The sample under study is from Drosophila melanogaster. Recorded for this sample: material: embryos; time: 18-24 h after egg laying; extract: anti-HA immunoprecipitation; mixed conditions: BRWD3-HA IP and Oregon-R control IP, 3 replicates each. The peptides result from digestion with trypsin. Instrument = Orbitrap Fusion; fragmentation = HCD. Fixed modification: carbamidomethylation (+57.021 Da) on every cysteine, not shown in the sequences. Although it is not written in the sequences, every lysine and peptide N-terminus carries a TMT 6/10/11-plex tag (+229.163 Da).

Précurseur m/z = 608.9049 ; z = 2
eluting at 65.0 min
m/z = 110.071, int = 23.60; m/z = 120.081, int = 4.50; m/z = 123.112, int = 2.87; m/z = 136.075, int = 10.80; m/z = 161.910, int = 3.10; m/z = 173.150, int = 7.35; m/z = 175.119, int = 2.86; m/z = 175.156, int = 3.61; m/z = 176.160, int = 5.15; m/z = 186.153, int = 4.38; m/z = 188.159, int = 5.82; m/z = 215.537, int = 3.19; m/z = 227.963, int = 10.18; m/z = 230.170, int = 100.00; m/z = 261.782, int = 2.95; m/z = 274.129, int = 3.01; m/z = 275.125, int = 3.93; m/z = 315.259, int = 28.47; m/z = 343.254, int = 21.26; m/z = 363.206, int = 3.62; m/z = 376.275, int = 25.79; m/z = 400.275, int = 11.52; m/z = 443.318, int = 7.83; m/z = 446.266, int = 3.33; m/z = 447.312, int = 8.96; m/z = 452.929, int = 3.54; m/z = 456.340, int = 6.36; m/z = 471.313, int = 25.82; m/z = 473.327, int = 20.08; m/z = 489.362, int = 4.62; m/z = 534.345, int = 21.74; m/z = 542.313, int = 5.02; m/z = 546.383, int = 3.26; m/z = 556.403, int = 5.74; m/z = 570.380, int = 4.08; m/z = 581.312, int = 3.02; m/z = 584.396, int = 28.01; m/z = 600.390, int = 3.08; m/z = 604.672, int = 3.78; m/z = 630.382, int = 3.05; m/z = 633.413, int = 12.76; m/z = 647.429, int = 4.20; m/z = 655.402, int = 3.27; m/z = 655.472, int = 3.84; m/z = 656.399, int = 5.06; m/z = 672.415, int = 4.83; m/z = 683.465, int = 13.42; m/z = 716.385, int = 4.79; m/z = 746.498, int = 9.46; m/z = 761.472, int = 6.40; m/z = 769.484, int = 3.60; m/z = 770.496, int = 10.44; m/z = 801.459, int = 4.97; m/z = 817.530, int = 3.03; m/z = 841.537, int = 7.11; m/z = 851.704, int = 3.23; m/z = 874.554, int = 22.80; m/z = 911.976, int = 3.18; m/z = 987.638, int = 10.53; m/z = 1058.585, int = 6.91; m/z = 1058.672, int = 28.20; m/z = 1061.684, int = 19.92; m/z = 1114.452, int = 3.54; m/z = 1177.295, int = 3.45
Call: IGALVSAK, probability 0.99
Precursor mass error: -0.3 ppm
Intensity explained: 57%
Backbone bonds with an ion: 7 of 7
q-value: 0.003
Protein: Puff-specific protein Bx42 (Bx42, P39736)
Position in protein: 31-38
Species: Drosophila melanogaster
Neutral mass: 1215.795 Da
Annotation: 230.170 whole tag | 315.259 a1 | 343.254 b1 | 376.275 y1 | 400.275 b2 | 443.318 a3 | 447.312 y2 | 471.313 b3 | 534.345 y3 | 556.403 a4 | 584.396 b4 | 600.390 parent-17^2 | 633.413 y4 | 655.472 a5 | 683.465 b5 | 746.498 y5 | 770.496 b6 | 817.530 y6 | 841.537 b7 | 874.554 y7